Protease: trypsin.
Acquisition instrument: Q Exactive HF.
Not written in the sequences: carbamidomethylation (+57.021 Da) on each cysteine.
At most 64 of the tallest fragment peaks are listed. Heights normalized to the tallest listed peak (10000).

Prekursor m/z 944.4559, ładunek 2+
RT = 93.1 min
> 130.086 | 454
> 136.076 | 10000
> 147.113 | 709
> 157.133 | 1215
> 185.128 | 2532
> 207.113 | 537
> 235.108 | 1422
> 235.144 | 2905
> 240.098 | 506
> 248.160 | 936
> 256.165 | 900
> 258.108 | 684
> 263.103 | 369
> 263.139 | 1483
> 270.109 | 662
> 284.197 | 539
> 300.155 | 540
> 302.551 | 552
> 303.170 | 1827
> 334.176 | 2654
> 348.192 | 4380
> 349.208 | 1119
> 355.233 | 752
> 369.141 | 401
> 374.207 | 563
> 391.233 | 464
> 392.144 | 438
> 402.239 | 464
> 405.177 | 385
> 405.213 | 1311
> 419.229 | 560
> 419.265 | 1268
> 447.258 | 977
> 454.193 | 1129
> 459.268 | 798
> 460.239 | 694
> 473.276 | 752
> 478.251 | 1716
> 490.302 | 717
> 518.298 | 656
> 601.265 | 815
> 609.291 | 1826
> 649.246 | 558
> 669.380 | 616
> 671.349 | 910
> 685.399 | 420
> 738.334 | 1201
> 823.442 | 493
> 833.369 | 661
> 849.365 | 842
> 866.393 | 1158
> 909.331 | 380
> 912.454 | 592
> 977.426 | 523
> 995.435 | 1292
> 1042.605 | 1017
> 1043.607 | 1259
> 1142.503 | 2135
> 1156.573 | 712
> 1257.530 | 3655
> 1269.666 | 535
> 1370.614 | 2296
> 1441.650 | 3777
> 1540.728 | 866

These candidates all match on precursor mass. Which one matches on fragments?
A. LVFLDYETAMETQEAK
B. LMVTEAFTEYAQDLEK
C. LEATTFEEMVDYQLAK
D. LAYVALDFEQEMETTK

Candidate D. Matched b and y ions by option: 1 for A, 1 for B, 1 for C and 17 for D.

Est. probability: 99%
Peaks accounted for:
- 130.09: y1-NH3
- 136.08: Imm-Y
- 147.11: y1
- 157.13: a2
- 185.13: b2
- 207.11: int AY-CO
- 235.11: int AY
- 235.14: int YV-CO
- 240.10: int EQ-H2O
- 248.16: y2
- 258.11: int EQ
- 263.10: int DF
- 263.14: int YV
- 284.20: int VAL
- 300.16: int ALD
- 334.18: int AYV
- 348.19: b3
- 349.21: y3
- 392.14: int DFE
- 405.18: int FEQ
- 405.21: int AYVA
- 419.27: a4
- 447.26: b4
- 460.24: y4-H2O
- 478.25: y4
- 490.30: a5
- 518.30: b5
- 609.29: y5
- 738.33: y6
- 849.37: y7-NH3
- 866.39: y7
- 977.43: y8-H2O
- 995.44: y8
- 1142.50: y9
- 1257.53: y10
- 1370.61: y11
- 1441.65: y12
- 1540.73: y13